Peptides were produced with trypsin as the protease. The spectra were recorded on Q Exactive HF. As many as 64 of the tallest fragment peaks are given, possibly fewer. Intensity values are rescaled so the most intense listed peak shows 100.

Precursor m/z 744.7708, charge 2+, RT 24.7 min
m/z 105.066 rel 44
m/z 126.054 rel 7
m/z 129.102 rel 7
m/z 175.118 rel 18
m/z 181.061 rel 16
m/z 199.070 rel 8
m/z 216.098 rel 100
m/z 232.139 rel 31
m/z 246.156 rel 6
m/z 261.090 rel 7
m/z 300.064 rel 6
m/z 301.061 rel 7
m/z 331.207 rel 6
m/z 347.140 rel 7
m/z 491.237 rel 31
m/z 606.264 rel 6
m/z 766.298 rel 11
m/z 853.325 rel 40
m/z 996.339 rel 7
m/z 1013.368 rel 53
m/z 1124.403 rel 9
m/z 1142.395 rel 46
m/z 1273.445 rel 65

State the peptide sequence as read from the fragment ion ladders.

With a charge of 2+, the precursor at m/z 744.7708 amounts to 1487.527 Da as a neutral molecule.

For the y series, read from the C-terminus and start from water plus a proton (19.018):
y1 175.118: +156.100 = R
y2 232.139: +57.021 = G
y3 331.207: +99.068 = V
y4 491.237: +160.030 = C(+57.02)
y5 606.264: +115.027 = D
y6 766.298: +160.034 = C(+57.02)
y7 853.325: +87.027 = S
y8 1013.368: +160.043 = C(+57.02)
y9 1142.395: +129.027 = E
y10 1273.445: +131.050 = M
The gap from the last y ion to the whole peptide (MH+) is 215.09, which corresponds to maybe N + T, or Q + S; order not shown

b ions: N-terminus first, starting mass one proton (1.007):
b2 216.098: +215.091 = maybe N + T, or Q + S; order not shown
b3 347.140: +131.042 = M

Combined: (215.091 Da)MEC(+57.02)SC(+57.02)DC(+57.02)VGR. These steps give only the mass of each gap.

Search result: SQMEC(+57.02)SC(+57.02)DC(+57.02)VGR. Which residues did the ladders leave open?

215.091 = SQ (calculated 215.091)
Total: 1487.526 Da calculated, 1487.527 Da from the precursor.

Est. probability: 0.99
Marked peaks:
  216.10 b2
  1273.45 y10
  1013.37 y8
  1142.40 y9
  853.33 y7
  491.24 y4
  232.14 y2
  175.12 y1
  766.30 y6
  1124.40 y9-H2O
  199.07 b2-NH3
  261.09 internal ME
  996.34 y8-NH3
  347.14 b3
  331.21 y3
  606.26 y5